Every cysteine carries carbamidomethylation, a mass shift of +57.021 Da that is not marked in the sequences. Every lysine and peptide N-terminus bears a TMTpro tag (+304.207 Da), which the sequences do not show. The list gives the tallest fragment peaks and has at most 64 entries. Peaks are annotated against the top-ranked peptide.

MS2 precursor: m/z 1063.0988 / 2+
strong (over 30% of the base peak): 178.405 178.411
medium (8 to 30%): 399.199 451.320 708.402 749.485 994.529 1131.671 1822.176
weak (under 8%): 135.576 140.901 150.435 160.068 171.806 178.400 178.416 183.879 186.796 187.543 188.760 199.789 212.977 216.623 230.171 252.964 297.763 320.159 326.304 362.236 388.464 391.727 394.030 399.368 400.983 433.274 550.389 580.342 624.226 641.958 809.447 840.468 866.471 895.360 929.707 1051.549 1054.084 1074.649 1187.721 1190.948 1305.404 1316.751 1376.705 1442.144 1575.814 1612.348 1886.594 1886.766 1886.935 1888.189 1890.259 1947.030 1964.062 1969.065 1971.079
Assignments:
- b1, 362.236
- b2, 433.274
- y1, 451.320
- y2, 550.389
- b3, 580.342
- b4, 708.402
- y4, 749.485
- b5, 809.447
- b6, 866.471
- b7, 994.529
- b8, 1051.549
- y7, 1074.649
- y8, 1131.671
- y10, 1316.751
- b11, 1376.705
- b13, 1575.814
Candidate peptides:
- GAFQTGQGPLDAQVK [secure]
Modified residues: only the fixed ones
Explained intensity: 21%
Cleavages seen: 11 of 14
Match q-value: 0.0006
Source protein: Dual E2 ubiquitin-conjugating enzyme/E3 ubiquitin-protein ligase BIRC6 (BIRC6, Q9NR09)
Location: 2824-2838
Organism: Homo sapiens
Neutral mass: 2124.183 Da
Order not shown by the fragments: P9-D11, A12-Q13

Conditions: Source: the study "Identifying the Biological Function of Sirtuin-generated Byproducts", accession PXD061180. Organism: Homo sapiens. The sample: strain: HCT116; material: cell lysate; extract: soluble fraction after 48-58 °C heat gradient; multiplexed treatments: water control, O-acetyl-ADP-ribose, ADP-ribose, nicotinamide, NAD, AMP (1 mM each). The protein sample was treated with trypsin for digestion. Note that the data were acquired on Orbitrap Fusion Lumos with HCD fragmentation.